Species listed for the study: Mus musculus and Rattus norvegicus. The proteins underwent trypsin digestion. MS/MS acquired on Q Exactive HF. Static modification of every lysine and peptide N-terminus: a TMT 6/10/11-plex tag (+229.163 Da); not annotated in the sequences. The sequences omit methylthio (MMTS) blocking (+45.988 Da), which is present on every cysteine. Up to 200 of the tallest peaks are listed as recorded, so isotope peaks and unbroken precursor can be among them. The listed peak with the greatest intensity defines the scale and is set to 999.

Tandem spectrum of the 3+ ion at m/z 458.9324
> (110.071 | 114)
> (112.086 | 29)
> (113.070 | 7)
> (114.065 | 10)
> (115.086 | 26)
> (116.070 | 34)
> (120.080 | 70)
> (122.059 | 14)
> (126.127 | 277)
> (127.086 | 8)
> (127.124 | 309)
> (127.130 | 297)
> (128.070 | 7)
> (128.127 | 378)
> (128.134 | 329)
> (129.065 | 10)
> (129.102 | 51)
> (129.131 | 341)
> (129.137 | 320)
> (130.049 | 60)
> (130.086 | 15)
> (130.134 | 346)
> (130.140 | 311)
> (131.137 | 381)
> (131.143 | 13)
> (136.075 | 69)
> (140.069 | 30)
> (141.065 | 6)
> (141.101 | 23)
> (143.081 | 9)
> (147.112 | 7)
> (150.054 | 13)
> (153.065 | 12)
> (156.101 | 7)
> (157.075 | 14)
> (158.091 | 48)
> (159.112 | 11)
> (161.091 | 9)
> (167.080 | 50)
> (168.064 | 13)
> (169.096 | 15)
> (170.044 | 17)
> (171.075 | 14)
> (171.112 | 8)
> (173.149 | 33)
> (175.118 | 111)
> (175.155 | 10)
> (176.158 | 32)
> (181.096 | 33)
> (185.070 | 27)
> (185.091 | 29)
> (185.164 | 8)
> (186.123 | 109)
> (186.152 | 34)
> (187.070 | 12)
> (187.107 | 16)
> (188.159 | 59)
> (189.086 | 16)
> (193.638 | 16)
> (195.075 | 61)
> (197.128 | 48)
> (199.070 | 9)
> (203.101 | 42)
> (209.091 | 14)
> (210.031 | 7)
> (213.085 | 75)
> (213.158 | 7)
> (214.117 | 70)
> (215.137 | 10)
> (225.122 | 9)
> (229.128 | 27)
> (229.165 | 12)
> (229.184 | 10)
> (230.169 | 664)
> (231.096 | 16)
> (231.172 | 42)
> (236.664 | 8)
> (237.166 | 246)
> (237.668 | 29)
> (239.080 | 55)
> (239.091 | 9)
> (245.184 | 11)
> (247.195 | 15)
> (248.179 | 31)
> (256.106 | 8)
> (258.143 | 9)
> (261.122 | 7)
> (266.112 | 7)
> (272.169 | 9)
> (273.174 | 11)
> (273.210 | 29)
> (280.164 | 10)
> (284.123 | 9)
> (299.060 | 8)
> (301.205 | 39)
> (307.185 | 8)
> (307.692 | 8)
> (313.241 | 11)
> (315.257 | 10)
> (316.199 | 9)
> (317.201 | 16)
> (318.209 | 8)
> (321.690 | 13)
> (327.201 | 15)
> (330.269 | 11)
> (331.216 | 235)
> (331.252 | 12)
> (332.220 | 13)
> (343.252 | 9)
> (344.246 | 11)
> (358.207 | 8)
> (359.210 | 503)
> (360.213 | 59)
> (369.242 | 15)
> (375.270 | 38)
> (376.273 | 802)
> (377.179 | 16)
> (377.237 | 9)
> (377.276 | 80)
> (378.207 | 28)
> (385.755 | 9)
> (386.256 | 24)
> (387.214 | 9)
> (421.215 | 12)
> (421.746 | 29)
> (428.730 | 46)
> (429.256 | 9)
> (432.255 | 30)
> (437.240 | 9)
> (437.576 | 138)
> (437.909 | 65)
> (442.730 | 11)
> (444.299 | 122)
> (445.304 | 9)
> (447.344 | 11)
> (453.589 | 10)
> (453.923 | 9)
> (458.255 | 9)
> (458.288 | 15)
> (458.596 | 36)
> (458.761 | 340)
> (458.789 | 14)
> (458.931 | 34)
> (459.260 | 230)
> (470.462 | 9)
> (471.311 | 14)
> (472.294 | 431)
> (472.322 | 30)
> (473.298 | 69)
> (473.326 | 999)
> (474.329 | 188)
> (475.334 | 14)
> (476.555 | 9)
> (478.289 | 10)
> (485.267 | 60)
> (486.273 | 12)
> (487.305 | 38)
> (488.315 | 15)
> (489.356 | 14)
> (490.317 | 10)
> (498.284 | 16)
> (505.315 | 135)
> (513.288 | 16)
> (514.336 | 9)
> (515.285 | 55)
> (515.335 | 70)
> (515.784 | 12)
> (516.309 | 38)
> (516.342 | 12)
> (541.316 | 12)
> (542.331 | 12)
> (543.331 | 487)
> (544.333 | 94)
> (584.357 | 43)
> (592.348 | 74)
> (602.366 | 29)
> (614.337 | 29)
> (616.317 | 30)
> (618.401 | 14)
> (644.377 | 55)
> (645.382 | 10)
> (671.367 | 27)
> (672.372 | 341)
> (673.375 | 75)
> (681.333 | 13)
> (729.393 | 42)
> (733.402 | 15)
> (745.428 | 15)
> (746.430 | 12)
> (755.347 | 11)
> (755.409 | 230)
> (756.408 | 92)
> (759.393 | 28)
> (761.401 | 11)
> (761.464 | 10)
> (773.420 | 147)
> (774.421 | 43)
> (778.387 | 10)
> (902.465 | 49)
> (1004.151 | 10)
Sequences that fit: {"ELAETEPK": "99%"}
Monoisotopic mass: 1373.7808 Da
Precursor mass error: -3.9 ppm
Matched intensity: 70%
Annotation: 473.326 is y2; 376.273 is y1; 230.169 is cleaved tag; 359.210 is b1; 543.331 is b3; 472.294 is b2; 131.137 is tag reporter; 128.127 is tag reporter; 130.134 is tag reporter; 672.372 is b4; 129.131 is tag reporter; 128.134 is tag reporter; 129.137 is tag reporter; 130.140 is tag reporter; 127.124 is tag reporter; 127.130 is tag reporter; 126.127 is tag reporter; 237.166 is y2++; 331.216 is a1; 755.409 is b5-H2O; 474.329 is y2 isotope; 773.420 is b5; 444.299 is a2; 544.333 is b3 isotope; 756.408 is b5-H2O isotope; 377.276 is y1 isotope; 673.375 is b4 isotope; 213.085 is int(ET-H2O); 515.335 is a3; 473.298 is b2 isotope; 360.213 is b1 isotope; 644.377 is a4; 902.465 is b6; 774.421 is b5 isotope; 584.357 is y3-H2O; 231.172 is cleaved tag isotope; 203.101 is int(ET-CO); 458.931 is precursor+++; 237.668 is y2++ isotope; 602.366 is y3; 231.096 is int(ET); 745.428 is a5; 475.334 is y2 2nd isotope; 131.143 is tag reporter; 332.220 is a1 isotope; 746.430 is a5 isotope; 516.342 is a3 isotope; 645.382 is a4 isotope; 445.304 is a2 isotope